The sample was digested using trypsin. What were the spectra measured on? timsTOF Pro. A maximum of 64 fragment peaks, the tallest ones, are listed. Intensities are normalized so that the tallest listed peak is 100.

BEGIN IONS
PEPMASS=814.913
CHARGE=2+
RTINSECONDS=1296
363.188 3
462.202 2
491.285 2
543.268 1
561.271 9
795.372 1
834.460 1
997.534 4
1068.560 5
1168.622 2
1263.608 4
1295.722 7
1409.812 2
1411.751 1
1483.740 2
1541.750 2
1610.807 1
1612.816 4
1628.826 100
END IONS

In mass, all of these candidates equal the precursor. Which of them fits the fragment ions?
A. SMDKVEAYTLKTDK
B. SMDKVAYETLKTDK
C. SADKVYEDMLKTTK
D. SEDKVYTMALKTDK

Answer: B
Counting the matched b and y ions gives 6 for A, 8 for B, 0 for C and 2 for D.

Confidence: 99%
Fragment ions: y3 363.19, y4 491.29, y7 834.46, y9 1068.56, y11 1295.72, b4 462.20, b5 561.27, b7 795.37, parent 1628.83